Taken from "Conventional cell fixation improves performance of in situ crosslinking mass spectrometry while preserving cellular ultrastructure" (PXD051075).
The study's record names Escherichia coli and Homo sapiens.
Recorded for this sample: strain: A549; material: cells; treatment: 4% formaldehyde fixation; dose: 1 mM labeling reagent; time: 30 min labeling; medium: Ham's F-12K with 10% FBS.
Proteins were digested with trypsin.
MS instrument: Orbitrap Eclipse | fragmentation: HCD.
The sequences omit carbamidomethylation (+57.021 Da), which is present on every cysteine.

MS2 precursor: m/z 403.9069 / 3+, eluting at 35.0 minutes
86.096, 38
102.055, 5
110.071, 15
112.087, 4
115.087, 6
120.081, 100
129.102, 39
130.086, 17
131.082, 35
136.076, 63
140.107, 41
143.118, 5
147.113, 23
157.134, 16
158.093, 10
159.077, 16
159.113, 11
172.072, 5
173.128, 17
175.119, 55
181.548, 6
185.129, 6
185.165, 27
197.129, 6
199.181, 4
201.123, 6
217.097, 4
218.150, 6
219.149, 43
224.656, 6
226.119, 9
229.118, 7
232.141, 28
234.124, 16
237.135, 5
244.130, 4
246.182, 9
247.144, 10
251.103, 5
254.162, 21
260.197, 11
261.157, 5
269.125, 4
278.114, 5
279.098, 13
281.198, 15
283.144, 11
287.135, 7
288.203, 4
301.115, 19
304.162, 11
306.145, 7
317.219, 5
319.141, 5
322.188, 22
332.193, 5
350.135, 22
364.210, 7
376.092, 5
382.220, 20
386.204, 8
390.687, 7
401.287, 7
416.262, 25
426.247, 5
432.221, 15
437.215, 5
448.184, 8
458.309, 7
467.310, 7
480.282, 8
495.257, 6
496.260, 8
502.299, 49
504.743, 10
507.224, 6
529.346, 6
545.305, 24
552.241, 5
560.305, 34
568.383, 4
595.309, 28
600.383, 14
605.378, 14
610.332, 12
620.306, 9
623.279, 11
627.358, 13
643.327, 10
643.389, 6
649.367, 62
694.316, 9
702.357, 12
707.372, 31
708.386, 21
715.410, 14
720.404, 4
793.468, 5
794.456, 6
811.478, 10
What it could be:
  RPQIDK(+56.03)K(+56.03)GR (90%)
Mods: propionylation on K6 and propionylation on K7
Precursor mass error: -0.1 ppm
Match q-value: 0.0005
From protein: Thioredoxin-related transmembrane protein 2 (TMX2, Q9Y320)
Measured neutral mass: 1208.699 Da
Ion assignments:
imm(L/I)	86.10
imm(R-NH3)	112.09
y1-NH3	158.09
y1	175.12
y2	232.14
b2-NH3	237.14
b2	254.16
b3-H2O	364.21
b3	382.22
y3	416.26
y4	600.38
b5	610.33
y5	715.41
b6	794.46